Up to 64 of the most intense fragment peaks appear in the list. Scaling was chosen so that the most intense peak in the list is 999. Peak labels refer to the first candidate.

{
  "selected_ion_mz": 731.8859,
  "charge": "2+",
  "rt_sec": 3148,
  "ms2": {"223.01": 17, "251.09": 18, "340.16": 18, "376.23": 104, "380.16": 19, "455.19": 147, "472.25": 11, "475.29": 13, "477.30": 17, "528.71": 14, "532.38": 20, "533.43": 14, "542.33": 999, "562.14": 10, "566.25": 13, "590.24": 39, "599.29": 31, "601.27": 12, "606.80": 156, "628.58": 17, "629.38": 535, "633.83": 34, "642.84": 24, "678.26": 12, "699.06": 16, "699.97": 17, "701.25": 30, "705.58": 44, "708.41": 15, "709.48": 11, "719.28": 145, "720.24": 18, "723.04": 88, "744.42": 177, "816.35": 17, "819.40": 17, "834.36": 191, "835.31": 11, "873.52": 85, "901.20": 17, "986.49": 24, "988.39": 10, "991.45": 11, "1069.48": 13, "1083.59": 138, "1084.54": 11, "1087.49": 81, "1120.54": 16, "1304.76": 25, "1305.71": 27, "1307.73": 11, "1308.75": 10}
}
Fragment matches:
  376.23 y_1 +K[+229.1629]
  475.29 y_2 +V
  532.38 y_3 +G
  629.38 y_4 +P
  744.42 y_5 +D
  873.52 y_6 +E
  986.49 y_7 +L
  1083.59 y_8 +P
  542.33 y_8^2+
  606.80 y_9^2+ +E
  590.24 b_5
  719.28 b_6 +E
  834.36 b_7 +D
  988.39 b_9 +PG
  1087.49 b_10 +V
  701.25 b_6-H2O
  723.04 precursor-H2O^2+
  720.24 b_6 isotope
  835.31 b_7 isotope
  1084.54 y_8 isotope
First choice: SYEPLEDPGVK[+229.1629]
Chance of being right: 99%
Elemental formula: C63[13C]4H104N13[15N]O22 | Theoretical neutral mass: 1461.7554 Da | Precursor mass error: +1.3 ppm | Matched intensity: 81% | Bonds covered: 9 of 10 | Source protein: Transaldolase (TALDO1, P37837) | Order not shown by the fragments: S1-Y2

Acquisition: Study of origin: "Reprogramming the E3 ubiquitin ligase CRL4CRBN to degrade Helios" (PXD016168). Species sampled: Homo sapiens. Experimental condition: run type: fraction series; strain: Jurkat; material: cells; health: T-cell acute lymphoblastic leukemia cell line; time: 4 hours; tmt channels: vehicle (DMSO) x3, ALV1 1 µM, ALV2 1 µM; fraction: 2. Protein cleavage by trypsin. Fragmentation was carried out by CID, with Orbitrap Fusion Lumos as the instrument. MS2 resolution: low (0.5 m/z tolerance).